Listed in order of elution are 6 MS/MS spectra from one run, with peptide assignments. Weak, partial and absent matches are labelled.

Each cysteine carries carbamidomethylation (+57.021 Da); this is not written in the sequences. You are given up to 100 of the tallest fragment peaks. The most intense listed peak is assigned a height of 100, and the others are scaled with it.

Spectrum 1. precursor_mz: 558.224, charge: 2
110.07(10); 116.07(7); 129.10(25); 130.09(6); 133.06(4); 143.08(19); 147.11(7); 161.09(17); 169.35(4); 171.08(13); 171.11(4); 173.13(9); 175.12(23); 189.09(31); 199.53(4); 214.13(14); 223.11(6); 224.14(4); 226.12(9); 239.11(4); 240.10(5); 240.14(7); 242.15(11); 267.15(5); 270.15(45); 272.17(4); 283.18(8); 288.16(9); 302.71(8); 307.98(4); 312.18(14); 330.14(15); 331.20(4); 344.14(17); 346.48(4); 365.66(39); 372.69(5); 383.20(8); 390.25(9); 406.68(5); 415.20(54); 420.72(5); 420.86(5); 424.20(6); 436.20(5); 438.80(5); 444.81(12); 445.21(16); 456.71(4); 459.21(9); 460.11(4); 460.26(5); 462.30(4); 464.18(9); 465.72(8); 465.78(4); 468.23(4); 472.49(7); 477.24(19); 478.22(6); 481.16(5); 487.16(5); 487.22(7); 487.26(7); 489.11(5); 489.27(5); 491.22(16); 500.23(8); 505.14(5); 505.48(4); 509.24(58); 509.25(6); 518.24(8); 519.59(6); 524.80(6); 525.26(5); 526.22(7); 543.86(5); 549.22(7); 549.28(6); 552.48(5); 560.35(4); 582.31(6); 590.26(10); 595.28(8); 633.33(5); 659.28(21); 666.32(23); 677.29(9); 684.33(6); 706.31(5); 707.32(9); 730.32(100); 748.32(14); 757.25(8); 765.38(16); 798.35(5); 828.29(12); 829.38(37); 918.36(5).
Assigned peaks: 175.12 y1 +R | 312.18 y2 +H | 459.21 y3 +M[Oxidation] | 590.26 y4 +M | 757.25 y5 +S[Phospho] | 828.29 y6 +A | 464.18 y7(2+) +V | 189.09 b2 +ST | 288.16 b3 +V | 659.28 y5-H3PO4 | 330.14 y5-H3PO4(2+) | 730.32 y6-H3PO4 | 365.66 y6-H3PO4(2+) | 829.38 y7-H3PO4 | 415.20 y7-H3PO4(2+) | 465.72 y8-H3PO4(2+) | 171.08 b2-H2O | 270.15 b3-H2O | 161.09 a2 | 509.24 parent-H3PO4(2+) | 526.22 parent-CH4SO(2+) | 549.22 parent-H2O(2+) | 171.11 internal-VA | 110.07 Imm-H
Shortlist:
1) STVAS[Phospho]MM[Oxidation]HR - fairly high, 95%
2) STVAS[Phospho]M[Oxidation]MHR - very low, 5%
Too few site-determining ions to place the modification firmly.
Mods: phosphorylation on S5 and oxidation on M7; Share of listed intensity explained: 50%; Residues whose order the peaks leave open: S1-T2

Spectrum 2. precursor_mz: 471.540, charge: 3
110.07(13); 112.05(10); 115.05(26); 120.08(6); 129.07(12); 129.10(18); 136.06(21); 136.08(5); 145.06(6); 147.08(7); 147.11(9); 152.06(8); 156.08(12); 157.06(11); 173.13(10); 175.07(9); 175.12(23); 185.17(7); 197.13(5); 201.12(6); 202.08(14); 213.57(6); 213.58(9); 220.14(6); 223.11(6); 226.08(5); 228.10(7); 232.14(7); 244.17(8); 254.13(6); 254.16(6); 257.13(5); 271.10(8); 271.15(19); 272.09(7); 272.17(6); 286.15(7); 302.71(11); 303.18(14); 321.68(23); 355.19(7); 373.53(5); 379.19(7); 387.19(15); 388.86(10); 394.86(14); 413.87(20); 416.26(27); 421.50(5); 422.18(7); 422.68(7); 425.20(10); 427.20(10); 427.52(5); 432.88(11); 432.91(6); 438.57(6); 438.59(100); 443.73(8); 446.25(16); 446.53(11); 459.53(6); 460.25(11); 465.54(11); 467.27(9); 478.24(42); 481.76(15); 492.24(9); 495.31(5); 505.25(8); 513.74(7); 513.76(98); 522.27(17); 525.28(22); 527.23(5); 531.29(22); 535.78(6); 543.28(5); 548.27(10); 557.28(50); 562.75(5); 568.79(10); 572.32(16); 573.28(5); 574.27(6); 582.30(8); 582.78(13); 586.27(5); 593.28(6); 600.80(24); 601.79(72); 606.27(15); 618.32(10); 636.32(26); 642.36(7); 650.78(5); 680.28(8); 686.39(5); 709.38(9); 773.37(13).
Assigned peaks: 175.12 y1 +R | 522.27 y4 +SLM[Oxidation] | 636.32 y5 +N | 773.37 y6 +H | 387.19 y6(2+) | 443.73 y7(2+) +L | 527.23 y8(2+) +S[Phospho] | 562.75 y9(2+) +A | 606.27 y10(2+) +S | 115.05 b2 +GG | 202.08 b3 +S | 572.32 y5-CH4SO | 709.38 y6-CH4SO | 355.19 y6-CH4SO(2+) | 478.24 y8-H3PO4(2+) | 513.76 y9-H3PO4(2+) | 557.28 y10-H3PO4(2+) | 574.27 y10-CH4SO(2+) | 600.80 y11-H3PO4(2+) | 271.10 b4-H2O | 465.54 parent-H2O(3+) | 110.07 Imm-H
Shortlist:
1) GGSSAS[Phospho]LHNSLM[Oxidation]R - high, 99%
Mods: phosphorylation on S6 and oxidation on M12; Share of listed intensity explained: 34%; Residues whose order the peaks leave open: S10-M12

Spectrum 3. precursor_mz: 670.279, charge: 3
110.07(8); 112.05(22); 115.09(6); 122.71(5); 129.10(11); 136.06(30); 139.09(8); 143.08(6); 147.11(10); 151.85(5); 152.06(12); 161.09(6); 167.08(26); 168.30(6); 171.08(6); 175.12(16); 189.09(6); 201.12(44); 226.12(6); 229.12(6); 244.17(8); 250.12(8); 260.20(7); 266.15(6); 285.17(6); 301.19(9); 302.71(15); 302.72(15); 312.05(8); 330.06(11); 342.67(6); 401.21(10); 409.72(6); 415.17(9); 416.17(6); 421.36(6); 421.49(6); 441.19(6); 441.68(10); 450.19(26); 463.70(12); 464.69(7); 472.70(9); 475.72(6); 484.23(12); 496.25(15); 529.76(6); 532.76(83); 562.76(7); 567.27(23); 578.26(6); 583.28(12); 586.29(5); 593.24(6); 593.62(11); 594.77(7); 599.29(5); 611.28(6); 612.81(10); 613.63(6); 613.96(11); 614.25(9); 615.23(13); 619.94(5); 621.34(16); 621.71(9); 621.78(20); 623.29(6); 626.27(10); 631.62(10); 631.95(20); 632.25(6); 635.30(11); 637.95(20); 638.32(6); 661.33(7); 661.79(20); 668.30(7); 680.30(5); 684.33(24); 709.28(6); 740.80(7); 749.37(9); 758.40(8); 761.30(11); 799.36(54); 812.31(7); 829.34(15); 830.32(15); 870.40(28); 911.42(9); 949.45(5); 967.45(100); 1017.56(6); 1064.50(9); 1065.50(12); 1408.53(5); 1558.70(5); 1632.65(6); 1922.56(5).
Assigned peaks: 175.12 y1 +R | 496.25 y4 +FSS | 583.28 y5 +S | 684.33 y6 +T | 342.67 y6(2+) | 799.36 y7 +D | 870.40 y8 +A | 967.45 y9 +P | 484.23 y9(2+) | 1064.50 y10 +P | 532.76 y10(2+) | 285.17 b2 +QR | 949.45 y9-H2O | 567.27 y11-H3PO4(2+) | 632.25 b5-H2O | 761.30 b6-NH3 | 472.70 b8-H3PO4(2+) | 1408.53 b12-H2O | 266.15 internal-PPA | 1065.50 y10+i
Shortlist:
1) QRS[Phospho]PTQS[Phospho]PPADTSFSSR - fairly high, 90%
2) QRSPT[Phospho]QS[Phospho]PPADTSFSSR - very low, 5%
Too few site-determining ions to place the modification firmly.
Mods: phosphorylation on S3 and phosphorylation on S7; Share of listed intensity explained: 36%; Residues whose order the peaks leave open: Q1-R2, S3-S7, F14-S16

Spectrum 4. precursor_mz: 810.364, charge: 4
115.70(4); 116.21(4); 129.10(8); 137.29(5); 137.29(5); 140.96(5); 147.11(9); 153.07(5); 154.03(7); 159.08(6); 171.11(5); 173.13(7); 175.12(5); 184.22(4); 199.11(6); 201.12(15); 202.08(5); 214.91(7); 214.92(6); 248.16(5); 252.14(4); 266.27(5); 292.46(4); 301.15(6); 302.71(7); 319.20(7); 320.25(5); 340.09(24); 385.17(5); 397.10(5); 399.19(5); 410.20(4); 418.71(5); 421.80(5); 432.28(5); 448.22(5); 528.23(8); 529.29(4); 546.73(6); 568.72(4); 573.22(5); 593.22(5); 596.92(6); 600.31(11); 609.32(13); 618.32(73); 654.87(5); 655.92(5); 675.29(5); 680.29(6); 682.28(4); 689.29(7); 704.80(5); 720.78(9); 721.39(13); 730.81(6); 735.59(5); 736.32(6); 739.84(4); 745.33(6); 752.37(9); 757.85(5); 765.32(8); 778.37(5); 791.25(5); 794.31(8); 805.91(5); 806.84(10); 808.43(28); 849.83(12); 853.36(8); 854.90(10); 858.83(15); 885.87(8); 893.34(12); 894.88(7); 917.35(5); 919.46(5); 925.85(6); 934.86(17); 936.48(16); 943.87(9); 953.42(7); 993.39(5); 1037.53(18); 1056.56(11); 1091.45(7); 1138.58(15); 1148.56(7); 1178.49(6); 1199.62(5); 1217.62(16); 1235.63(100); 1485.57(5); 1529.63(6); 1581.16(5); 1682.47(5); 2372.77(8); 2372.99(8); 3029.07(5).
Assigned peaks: 147.11 y1 +K | 248.16 y2 +T | 319.20 y3 +A | 432.28 y4 +L | 721.39 y7 +SAM | 808.43 y8 +S | 936.48 y9 +Q | 1037.53 y10 +T | 1138.58 y11 +T | 1235.63 y12 +P | 618.32 y12(2+) | 159.08 b2 +SA | 340.09 b3 +T[Phospho] | 794.31 b15(2+) | 858.83 b16(2+) +E | 129.10 y1-H2O | 919.46 y9-NH3 | 1217.62 y12-H2O | 609.32 y12-H2O(2+) | 410.20 b5-H3PO4 | 1091.45 b11-H3PO4 | 720.78 b14-H2O(2+) | 745.33 b15-H3PO4(2+) | 849.83 b16-H2O(2+) | 853.36 b17-H3PO4(2+) | 893.34 b17-H2O(2+) | 943.87 b18-H2O(2+) | 953.42 b19-H3PO4(2+) | 993.39 b19-H2O(2+) | 171.11 internal-PT-CO | 173.13 internal-TV-CO | 199.11 internal-PT | 201.12 internal-TV | 385.17 internal-PATD | 399.19 internal-PATE | 528.23 internal-PATEE
Shortlist:
1) SAT[Phospho]PATDGRAT[Phospho]PATEESTVPTTQSSAMLATK - medium, 75%
2) SAT[Phospho]PAT[Phospho]DGRATPATEESTVPTTQSSAMLATK - very low, 10%
3) S[Phospho]ATPATDGRAT[Phospho]PATEESTVPTTQSSAMLATK - very low, 5%
Too few site-determining ions to place the modification firmly.

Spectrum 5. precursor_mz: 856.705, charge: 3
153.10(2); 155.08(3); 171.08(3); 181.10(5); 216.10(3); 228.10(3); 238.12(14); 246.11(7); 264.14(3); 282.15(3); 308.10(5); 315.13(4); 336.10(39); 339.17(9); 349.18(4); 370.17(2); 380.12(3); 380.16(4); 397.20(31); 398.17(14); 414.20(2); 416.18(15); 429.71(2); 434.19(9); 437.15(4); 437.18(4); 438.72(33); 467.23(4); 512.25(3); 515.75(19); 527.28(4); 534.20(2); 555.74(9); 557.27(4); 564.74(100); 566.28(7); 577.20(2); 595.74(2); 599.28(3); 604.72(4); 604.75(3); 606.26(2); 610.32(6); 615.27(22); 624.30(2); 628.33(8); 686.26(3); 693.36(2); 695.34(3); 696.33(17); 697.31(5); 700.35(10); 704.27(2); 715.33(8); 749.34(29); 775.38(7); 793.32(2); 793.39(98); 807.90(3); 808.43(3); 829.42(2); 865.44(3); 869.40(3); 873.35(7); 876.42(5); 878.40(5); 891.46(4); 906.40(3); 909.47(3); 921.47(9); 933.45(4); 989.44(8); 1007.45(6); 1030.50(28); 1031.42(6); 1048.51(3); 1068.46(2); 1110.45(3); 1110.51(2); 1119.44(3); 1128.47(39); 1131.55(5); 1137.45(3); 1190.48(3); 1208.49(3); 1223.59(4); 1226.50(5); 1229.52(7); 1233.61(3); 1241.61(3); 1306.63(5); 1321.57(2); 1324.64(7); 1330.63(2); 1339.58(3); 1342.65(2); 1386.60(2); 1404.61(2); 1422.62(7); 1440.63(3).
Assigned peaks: 349.18 y3 +SSR | 512.25 y4 +Y | 599.28 y5 +S | 696.33 y6 +P | 793.39 y7 +P | 397.20 y7(2+) | 1031.42 y9 +GT[Phospho] | 1128.47 y10 +P | 564.74 y10(2+) | 1229.52 y11 +T | 615.27 y11(2+) | 878.40 y17(2+) | 246.11 b3 +SGT | 434.19 b5 +ST | 1226.50 b13 | 1339.58 b14 +I | 1440.63 b15 +T | 775.38 y7-H2O | 876.42 y8-H3PO4 | 438.72 y8-H3PO4(2+) | 933.45 y9-H3PO4 | 467.23 y9-H3PO4(2+) | 1030.50 y10-H3PO4 | 515.75 y10-H3PO4(2+) | 555.74 y10-H2O(2+) | 1131.55 y11-H3PO4 | 566.28 y11-H3PO4(2+) | 606.26 y11-H2O(2+) | 749.34 y14-NH3(2+) | 829.42 y17-H3PO4(2+) | 228.10 b3-H2O | 315.13 b4-H2O | 416.18 b5-H2O | 715.33 b8-H3PO4 | 869.40 b10-H3PO4 | 1137.45 b12-H2O | 1208.49 b13-H2O | 1241.61 b14-H3PO4 | 1321.57 b14-H2O | 1342.65 b15-H3PO4 | 1422.62 b15-H2O | 155.08 internal-PG | 264.14 internal-PPS-H2O | 282.15 internal-PPS | 336.10 internal-T[Phospho]PG | 380.12 internal-PTT[Phospho] | 414.20 internal-PGSTA | 437.15 internal-TT[Phospho]PG | 527.28 internal-PGSTAI | 534.20 internal-PTT[Phospho]PG
Shortlist:
1) SGTSTPTT[Phospho]PGSTAITPGT[Phospho]PPSYSSR - medium, 70%
2) SGTSTPT[Phospho]TPGSTAITPGT[Phospho]PPSYSSR - very low, 20%
Too few site-determining ions to place the modification firmly.

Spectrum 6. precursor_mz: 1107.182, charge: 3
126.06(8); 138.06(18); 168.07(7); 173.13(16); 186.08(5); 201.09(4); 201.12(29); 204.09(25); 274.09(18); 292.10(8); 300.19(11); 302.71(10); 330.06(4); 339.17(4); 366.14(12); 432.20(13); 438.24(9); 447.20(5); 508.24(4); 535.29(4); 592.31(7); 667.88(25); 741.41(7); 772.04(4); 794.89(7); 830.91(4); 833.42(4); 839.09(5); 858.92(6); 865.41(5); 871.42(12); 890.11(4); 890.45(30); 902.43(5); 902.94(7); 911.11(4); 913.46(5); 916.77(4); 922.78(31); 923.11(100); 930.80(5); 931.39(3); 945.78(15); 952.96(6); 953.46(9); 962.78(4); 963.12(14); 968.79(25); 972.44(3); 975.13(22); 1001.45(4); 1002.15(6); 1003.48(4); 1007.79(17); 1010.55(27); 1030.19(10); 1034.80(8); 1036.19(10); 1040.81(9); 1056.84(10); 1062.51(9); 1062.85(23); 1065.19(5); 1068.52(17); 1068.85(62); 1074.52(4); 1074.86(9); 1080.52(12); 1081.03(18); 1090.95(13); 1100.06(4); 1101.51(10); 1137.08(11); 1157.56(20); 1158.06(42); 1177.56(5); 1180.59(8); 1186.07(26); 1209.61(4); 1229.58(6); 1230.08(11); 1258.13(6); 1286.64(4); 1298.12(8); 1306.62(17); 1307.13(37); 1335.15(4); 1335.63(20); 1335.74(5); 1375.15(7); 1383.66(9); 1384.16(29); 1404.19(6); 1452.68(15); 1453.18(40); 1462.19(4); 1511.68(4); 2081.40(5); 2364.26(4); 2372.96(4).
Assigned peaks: 432.20 y3 +PCR | 741.41 y6 +PLV | 1010.55 y9 +PAT | 667.88 y12(2+) +PAR | 794.89 y14(2+) +SS[Phospho] | 858.92 y16(2+) +GA | 902.43 y17(2+) +S | 952.96 y18(2+) +T | 1003.48 y19(2+) +T | 1080.52 y21(2+) +PG | 1157.56 y23(2+) +PG | 1186.07 y24(2+) +G | 1229.58 y25(2+) +S | 1306.62 y27(2+) +PG | 1383.66 y29(2+) +PG | 201.12 b2 +TV | 300.19 b3 +V | 1137.08 y24-H3PO4(2+) | 1177.56 y24-NH3(2+) | 1180.59 y25-H3PO4(2+) | 1298.12 y27-NH3(2+) | 1375.15 y29-NH3(2+) | 931.39 b10-H2O | 1062.51 b13-H3PO4 | 173.13 a2 | 1074.52 parent-H3PO4(3+) | 1101.51 parent-NH3(3+) | 902.94 y17(2+)+i | 953.46 y18(2+)+i | 1074.86 parent-H3PO4(3+)+i | 1081.03 y21(2+)+i | 1158.06 y23(2+)+i | 1230.08 y25(2+)+i | 1307.13 y27(2+)+i | 1384.16 y29(2+)+i
Shortlist:
1) TVVSS[Phospho]PGPGSGPGPGTTSGASS[Phospho]PARPATPLVPCR - low, 55%
2) TVVSS[Phospho]PGPGSGPGPGTTSGAS[Phospho]SPARPATPLVPCR - very low, 20%
3) TVVS[Phospho]SPGPGSGPGPGTTSGASS[Phospho]PARPATPLVPCR - very low, 15%
4) TVVS[Phospho]SPGPGSGPGPGTTSGAS[Phospho]SPARPATPLVPCR - very low, 5%
Too few site-determining ions to place the modification firmly.

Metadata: Sampled organism(s): Homo sapiens. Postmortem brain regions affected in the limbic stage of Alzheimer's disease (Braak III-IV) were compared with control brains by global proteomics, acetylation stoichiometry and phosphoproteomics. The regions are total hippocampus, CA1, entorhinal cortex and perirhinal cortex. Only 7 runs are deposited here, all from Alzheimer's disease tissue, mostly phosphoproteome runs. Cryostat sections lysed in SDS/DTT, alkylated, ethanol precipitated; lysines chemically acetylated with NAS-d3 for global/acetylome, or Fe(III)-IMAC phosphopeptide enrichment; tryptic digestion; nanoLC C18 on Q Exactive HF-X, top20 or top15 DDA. Peptides were generated by digestion with trypsin. Fragment ions were generated by HCD.